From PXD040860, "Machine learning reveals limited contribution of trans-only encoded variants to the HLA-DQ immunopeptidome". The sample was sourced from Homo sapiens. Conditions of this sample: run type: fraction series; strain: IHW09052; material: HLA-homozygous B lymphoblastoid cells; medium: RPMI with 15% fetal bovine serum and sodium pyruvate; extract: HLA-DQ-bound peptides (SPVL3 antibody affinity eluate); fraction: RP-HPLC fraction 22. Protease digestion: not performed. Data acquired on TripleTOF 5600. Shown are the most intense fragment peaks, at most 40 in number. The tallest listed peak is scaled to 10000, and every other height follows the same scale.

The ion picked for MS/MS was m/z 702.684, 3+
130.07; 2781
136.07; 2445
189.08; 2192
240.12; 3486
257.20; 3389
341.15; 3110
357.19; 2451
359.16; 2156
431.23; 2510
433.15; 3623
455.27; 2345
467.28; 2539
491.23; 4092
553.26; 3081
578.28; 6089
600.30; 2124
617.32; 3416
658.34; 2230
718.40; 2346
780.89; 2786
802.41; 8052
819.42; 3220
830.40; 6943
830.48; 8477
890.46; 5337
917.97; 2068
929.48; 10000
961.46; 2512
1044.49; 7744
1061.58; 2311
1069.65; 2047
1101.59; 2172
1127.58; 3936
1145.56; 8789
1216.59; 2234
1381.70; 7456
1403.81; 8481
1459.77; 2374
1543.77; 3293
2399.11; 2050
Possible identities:
#1 DLRSWTAVDTAAQISEQKS (90%)
PTMs: none | Explained intensity: 37% | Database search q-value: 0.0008 | Source protein: HLA class I histocompatibility antigen, alpha chain E (HLA-E, P13747) | Order not fixed by the main ion series: D1-W5, T6-V8, Q13-I14, S15-S19
Assignments: int(DTAA) at 359.16, y(5) at 578.28, b(11)-17^2 at 600.30, b(5) at 658.34, y(7)-17 at 802.41, y(7) at 819.42, y(8) at 890.46, b(8) at 929.48, b(9) at 1044.49, b(10) at 1145.56, b(11) at 1216.59